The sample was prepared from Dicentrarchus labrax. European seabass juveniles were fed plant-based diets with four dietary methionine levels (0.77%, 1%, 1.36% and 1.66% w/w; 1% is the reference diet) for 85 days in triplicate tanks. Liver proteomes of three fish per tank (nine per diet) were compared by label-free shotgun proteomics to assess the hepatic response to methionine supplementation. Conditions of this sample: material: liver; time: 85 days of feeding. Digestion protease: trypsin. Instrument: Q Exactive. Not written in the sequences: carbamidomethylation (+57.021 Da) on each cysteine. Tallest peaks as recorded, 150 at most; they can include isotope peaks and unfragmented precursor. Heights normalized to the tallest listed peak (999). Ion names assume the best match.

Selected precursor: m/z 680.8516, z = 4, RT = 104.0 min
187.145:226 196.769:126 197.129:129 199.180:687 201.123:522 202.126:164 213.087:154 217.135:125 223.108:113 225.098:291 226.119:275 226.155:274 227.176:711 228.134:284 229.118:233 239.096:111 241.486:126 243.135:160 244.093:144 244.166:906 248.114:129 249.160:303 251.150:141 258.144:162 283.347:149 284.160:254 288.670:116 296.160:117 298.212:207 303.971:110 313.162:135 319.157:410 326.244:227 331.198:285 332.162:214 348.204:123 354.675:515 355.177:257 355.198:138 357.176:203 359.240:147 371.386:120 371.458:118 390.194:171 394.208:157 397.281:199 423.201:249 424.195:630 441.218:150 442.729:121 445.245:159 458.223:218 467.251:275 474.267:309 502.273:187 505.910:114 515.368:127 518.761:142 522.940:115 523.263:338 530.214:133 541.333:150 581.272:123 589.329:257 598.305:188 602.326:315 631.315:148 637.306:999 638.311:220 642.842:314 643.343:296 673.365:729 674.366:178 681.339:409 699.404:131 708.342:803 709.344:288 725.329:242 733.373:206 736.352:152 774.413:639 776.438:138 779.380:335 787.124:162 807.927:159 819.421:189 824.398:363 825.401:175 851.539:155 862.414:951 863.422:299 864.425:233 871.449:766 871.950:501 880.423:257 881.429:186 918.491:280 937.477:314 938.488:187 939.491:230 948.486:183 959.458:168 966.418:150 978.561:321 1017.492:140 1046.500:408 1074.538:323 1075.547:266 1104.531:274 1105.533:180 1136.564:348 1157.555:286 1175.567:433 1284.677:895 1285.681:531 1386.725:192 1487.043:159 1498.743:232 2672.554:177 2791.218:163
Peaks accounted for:
244.17  y2
331.20  y3
725.33  y6
824.40  y7
937.48  y8
1074.54  y9
1284.68  y11
642.84  y11^2+
871.45  y16^2+
225.10  b2
424.20  b4
523.26  b5
637.31  b6
319.16  b6^2+
708.34  b7
354.68  b7^2+
779.38  b8
390.19  b8^2+
880.42  b9
518.76  b11^2+
226.16  y2-18
862.41  b9-18
228.13  int VGA
258.14  int TVG
332.16  int FSP
348.20  int PLH
357.18  int GAVE
355.18  b7^2+ M+1
638.31  b6 M+1
643.34  y11^2+ M+1
709.34  b7 M+1
825.40  y7 M+1
863.42  b9-18 M+1
864.43  b9-18 M+2
871.95  y16^2+ M+1
881.43  b9 M+1
938.49  y8 M+1
1075.55  y9 M+1
1285.68  y11 M+1
Peptide candidates:
1) HSAQVNAATVGAVETPLHLVCSFSPK	near certain
Modifications: only the fixed ones
Precursor error: +0.8 ppm
Bond coverage: 16 of 25
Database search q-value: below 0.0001